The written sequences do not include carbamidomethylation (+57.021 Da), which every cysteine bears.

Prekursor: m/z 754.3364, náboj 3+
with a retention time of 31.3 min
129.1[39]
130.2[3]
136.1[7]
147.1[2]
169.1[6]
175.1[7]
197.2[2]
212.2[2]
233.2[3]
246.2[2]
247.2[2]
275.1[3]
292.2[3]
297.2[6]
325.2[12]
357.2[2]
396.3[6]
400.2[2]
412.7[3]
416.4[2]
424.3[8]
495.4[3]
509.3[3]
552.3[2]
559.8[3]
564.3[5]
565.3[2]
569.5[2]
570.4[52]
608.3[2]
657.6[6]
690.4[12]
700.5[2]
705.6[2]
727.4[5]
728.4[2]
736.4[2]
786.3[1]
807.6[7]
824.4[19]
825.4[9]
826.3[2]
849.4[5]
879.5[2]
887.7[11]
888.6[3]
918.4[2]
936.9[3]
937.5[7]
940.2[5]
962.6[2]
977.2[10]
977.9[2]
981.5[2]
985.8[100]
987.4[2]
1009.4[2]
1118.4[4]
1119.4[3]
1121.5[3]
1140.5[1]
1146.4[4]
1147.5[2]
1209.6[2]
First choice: YKPVCNQVECHPYFNQR with a sodium ion in place of a proton (+21.982 Da); the site is not settled (prob. 90%)
Measured neutral mass: 2259.987 Da
Fragment annotation:
129.1[39] "unknown"
130.2[3] "unknown"
136.1[7] "unknown"
147.1[2] "unknown"
169.1[6] "unknown"
175.1[7] "y_1"
197.2[2] "unknown"
212.2[2] "unknown"
233.2[3] "unknown"
246.2[2] "unknown"
247.2[2] "unknown"
275.1[3] "b_2-17"
292.2[3] "b_2"
297.2[6] "unknown"
325.2[12] "unknown"
357.2[2] "unknown"
396.3[6] "unknown"
400.2[2] "y_3-17"
412.7[3] "y_6^2+"
416.4[2] "unknown"
424.3[8] "unknown"
495.4[3] "b_8^2+"
509.3[3] "unknown"
552.3[2] "unknown"
559.8[3] "unknown"
564.3[5] "y_4"
565.3[2] "y_4 13C"
569.5[2] "unknown"
570.4[52] "b_9^2+"
608.3[2] "unknown"
657.6[6] "unknown"
690.4[12] "b_16-18^3+"
700.5[2] "unknown"
705.6[2] "unknown"
727.4[5] "y_5"
728.4[2] "y_5 13C"
736.4[2] "unknown"
786.3[1] "unknown"
807.6[7] "unknown"
824.4[19] "y_6"
825.4[9] "y_6 13C"
826.3[2] "unknown"
849.4[5] "b_13^2+"
879.5[2] "unknown"
887.7[11] "y_13^2+"
888.6[3] "unknown"
918.4[2] "unknown"
936.9[3] "y_14^2+"
937.5[7] "unknown"
940.2[5] "unknown"
962.6[2] "unknown"
977.2[10] "unknown"
977.9[2] "unknown"
981.5[2] "unknown"
985.8[100] "y_15^2+"
987.4[2] "unknown"
1009.4[2] "unknown"
1118.4[4] "unknown"
1119.4[3] "unknown"
1121.5[3] "y_8"
1140.5[1] "b_9"
1146.4[4] "unknown"
1147.5[2] "unknown"
1209.6[2] "unknown"

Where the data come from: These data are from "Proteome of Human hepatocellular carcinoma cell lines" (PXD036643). Species: Homo sapiens. The sample: run type: fraction series; strain: HCCLM3; material: cultured cells; health: hepatocellular carcinoma; medium: DMEM with 10% fetal bovine serum; extract: whole-cell lysate tryptic peptides, high-pH reversed-phase fractionated; fraction: 4. The digesting enzyme was trypsin. Spectra from Q Exactive HF, fragmentation method HCD. Fragment masses are of low resolution, good to about 0.5 m/z.